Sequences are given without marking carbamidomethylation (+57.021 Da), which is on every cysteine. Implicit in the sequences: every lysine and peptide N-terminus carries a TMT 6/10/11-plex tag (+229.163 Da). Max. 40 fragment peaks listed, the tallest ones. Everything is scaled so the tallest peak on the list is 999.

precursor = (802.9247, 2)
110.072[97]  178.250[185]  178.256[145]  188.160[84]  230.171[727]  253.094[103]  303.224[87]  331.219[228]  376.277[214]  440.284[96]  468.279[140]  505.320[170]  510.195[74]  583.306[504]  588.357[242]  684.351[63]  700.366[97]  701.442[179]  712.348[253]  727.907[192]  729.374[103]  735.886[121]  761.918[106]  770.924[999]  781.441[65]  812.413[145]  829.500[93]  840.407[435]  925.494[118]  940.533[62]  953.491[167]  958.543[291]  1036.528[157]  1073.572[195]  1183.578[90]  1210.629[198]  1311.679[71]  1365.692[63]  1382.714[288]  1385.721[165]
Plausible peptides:
  THDEQLM(+15.99)EK | 99%
Mods: oxidation on M7; Theoretical neutral mass: 1603.8282 Da; Error: +4.2 ppm; Explained intensity: 75%; From protein: Peptidase U32 (Dhaf_0229, B8G0M8); Residues: 406-414; Observed mass: 1603.835 Da; Residues the ladder does not order: none
Peaks accounted for: 376.277 (y1) | 505.320 (y2) | 331.219 (b1) | 468.279 (b2) | 583.306 (b3) | 712.348 (b4) | 840.407 (b5) | 953.491 (b6) | 588.357 (y3-CH4SO) | 701.442 (y4-CH4SO) | 829.500 (y5-CH4SO) | 958.543 (y6-CH4SO) | 1073.572 (y7-CH4SO) | 1210.629 (y8-CH4SO) | 1036.528 (b7-CH4SO) | 303.224 (a1) | 440.284 (a2) | 684.351 (a4) | 812.413 (a5) | 925.494 (a6) | 770.924 (precursor-CH4SO(2+)) | 510.195 (internal HDEQ) | 110.072 (imm(H)) | 230.171 (whole tag)

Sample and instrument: Organism(s): Desulfitobacterium hafniense DCB-2. Proteins were proteolysed with trypsin. Note that the data were acquired on Orbitrap Fusion Lumos with HCD fragmentation.